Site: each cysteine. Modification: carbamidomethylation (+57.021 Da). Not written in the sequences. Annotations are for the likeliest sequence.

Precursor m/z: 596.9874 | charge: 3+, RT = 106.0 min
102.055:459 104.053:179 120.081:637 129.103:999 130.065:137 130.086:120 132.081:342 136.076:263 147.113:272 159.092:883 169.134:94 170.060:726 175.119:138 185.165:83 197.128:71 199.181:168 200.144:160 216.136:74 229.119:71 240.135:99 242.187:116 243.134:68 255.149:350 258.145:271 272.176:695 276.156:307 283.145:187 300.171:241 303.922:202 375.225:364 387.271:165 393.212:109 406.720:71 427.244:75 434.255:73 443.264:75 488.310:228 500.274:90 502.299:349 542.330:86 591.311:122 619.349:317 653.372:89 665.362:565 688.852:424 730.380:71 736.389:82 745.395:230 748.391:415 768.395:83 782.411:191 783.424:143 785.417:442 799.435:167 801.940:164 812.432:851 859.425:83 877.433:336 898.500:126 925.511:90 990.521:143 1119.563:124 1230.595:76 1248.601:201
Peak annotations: 147.113: y1 +K; 276.156: y2 +E; 375.225: y3 +V; 488.310: y4 +L; 619.349: y5 +M; 748.391: y6 +E; 877.433: y7 +E; 990.521: y8 +L; 1119.563: y9 +E; 1248.601: y10 +E; 688.852: y11 2+ +K; 745.395: y12 2+ +I; 801.940: y13 2+ +L; 300.171: b2 +WL; 799.435: b6; 129.103: y1-H2O; 130.086: y1-NH3; 258.145: y2-H2O; 730.380: y6-H2O; 859.425: y7-H2O; 1230.595: y10-H2O; 736.389: y12-H2O 2+; 653.372: b5-NH3; 782.411: b6-NH3; 272.176: a2; 591.311: p-NH3 3+; 229.119: int VE; 242.187: int IK; 243.134: int EL; 500.274: int IKEE; 102.055: imm. E; 104.053: imm. M; 159.092: imm. W
Hits:
#1 WLIKEELEEMLVEK	99%
Mass error: +1.4 ppm | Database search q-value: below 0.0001 | Species: Mus musculus

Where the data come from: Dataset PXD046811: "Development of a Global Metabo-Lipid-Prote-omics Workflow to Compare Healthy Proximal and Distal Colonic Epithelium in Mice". In terms of species, the sample is from Mus musculus. Sample details: genotype: wild type; health: healthy. Proteins were proteolysed with trypsin. Acquisition details: instrument Q Exactive HF-X, fragmentation HCD.